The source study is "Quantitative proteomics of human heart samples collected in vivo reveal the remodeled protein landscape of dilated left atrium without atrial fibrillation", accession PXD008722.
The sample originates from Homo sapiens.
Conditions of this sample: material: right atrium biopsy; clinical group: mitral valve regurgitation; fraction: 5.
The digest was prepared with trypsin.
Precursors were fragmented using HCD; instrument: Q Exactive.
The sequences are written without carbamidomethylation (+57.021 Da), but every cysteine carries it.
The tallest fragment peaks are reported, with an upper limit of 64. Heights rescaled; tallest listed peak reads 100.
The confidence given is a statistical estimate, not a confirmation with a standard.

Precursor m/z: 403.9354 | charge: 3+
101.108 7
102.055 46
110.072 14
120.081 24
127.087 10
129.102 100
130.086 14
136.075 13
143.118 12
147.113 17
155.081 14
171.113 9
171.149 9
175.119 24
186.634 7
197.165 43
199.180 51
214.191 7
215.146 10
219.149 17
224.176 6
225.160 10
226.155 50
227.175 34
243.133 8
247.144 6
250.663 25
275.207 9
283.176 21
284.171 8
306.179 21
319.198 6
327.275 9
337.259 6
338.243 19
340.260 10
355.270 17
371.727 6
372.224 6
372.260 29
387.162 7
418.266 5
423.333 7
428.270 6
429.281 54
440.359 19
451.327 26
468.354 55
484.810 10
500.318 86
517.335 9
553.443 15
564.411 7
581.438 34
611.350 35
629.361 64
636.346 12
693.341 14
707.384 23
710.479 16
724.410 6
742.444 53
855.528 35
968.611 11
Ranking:
1. KILLLEAGPKK: 0.99
Share of listed intensity explained: 80%; Backbone bonds with an ion: 9 of 10; From protein: Ubiquinone biosynthesis monooxygenase COQ6, mitochondrial (COQ6, Q9Y2Z9); Location: 64-74; Protein's organism: Homo sapiens; Precursor neutral mass: 1208.784 Da; Order not shown by the fragments: K1-I2
What each peak is: y1+ at 147.11; y2+ at 275.21; y3+ at 372.26; y3++ at 186.63; y4+ at 429.28; y4++ at 215.15; y5+ at 500.32; y5++ at 250.66; y6+ at 629.36; y7+ at 742.44; y7++ at 371.73; y8+ at 855.53; y8++ at 428.27; y9+ at 968.61; y9++ at 484.81; b3+ at 355.27; b4+ at 468.35; b5+ at 581.44; b6+ at 710.48; y1-H2O+ at 129.10; y1-NH3+ at 130.09; y6-H2O+ at 611.35; y6-H2O++ at 306.18; b2-H2O+ at 224.18; b2-NH3+ at 225.16; b3-H2O+ at 337.26; b3-NH3+ at 338.24; b4-NH3+ at 451.33; b5-NH3+ at 564.41; a1+ at 101.11; a2+ at 214.19; a3+ at 327.28; a4+ at 440.36; a5+ at 553.44; int(GP-CO) at 127.09; int(GP) at 155.08; int(IL-CO) at 199.18; int(PK) at 226.16; int(IL) at 227.18; int(LE) at 243.13; int(GPK) at 283.18; int(ILL) at 340.26; immonium E at 102.06